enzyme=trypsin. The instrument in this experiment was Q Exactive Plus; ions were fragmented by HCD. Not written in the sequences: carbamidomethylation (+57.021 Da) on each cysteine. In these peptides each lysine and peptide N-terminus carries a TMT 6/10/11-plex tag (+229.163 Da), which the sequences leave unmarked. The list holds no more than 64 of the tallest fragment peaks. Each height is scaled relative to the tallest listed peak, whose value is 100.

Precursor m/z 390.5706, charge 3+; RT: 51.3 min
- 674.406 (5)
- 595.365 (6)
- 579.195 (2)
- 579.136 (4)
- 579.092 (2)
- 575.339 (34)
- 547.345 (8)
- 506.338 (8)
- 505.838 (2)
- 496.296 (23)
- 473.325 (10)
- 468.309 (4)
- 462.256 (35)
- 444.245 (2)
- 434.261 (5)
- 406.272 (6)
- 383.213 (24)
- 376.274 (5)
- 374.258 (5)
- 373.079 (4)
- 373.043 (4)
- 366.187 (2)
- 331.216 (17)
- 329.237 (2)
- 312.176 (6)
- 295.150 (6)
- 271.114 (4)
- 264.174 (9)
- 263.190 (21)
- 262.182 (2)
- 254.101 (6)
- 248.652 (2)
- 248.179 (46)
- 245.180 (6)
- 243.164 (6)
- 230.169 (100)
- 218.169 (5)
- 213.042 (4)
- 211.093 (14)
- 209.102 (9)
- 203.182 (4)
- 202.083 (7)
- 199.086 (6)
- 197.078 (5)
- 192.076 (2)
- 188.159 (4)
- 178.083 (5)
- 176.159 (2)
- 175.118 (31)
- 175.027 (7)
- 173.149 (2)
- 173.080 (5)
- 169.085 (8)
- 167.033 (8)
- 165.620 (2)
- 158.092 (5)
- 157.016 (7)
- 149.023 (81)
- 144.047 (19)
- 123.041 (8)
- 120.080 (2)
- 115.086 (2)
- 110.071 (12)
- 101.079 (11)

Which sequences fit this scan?
TMLVIAHR - near certain

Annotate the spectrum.
- y1, 175.118
- y2, 312.176
- y3, 383.213
- y4, 496.296
- y4^2, 248.652
- y5, 595.365
- b1, 331.216
- b2, 462.256
- b3, 575.339
- b4, 674.406
- y1-NH3, 158.092
- y2-NH3, 295.150
- y3-NH3, 366.187
- b2-H2O, 444.245
- a2, 434.261
- a3, 547.345
- H immonium, 110.071
- intact tag, 230.169

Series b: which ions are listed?
b1, b2, b3 and b4.